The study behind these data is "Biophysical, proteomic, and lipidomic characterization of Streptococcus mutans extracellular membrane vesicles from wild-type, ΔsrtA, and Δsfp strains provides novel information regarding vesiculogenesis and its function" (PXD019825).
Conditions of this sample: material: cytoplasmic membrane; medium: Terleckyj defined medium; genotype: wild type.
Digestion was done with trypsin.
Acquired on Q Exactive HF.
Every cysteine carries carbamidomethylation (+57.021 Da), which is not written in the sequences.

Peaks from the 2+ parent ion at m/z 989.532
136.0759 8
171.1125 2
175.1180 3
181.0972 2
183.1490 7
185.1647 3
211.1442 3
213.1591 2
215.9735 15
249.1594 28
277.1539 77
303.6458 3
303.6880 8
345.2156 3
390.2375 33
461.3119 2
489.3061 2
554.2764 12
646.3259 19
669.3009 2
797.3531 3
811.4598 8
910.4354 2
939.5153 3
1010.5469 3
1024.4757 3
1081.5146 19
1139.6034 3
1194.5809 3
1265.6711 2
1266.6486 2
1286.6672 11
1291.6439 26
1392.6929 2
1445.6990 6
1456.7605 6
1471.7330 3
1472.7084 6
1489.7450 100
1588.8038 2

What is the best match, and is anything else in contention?
* LYLVPTPIGNLQDMTFR [probable]

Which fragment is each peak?
- 136.0759: imm. Y
- 171.1125: internal IG
- 175.1180: y1
- 183.1490: internal PI-CO
- 185.1647: internal LV-CO
- 211.1442: internal PI
- 213.1591: internal LV
- 249.1594: a2
- 277.1539: b2
- 390.2375: b3
- 461.3119: a4
- 489.3061: b4
- 554.2764: y4
- 646.3259: y11++
- 669.3009: y5
- 797.3531: y6
- 910.4354: y7
- 1024.4757: y8
- 1081.5146: y9
- 1194.5809: y10
- 1291.6439: y11
- 1392.6929: y12
- 1471.7330: y13-H2O
- 1472.7084: y13-NH3
- 1489.7450: y13
- 1588.8038: y14

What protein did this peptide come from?
Ribosomal RNA small subunit methyltransferase I (rsmI, A0AAX1K2L7), residues 16 to 32.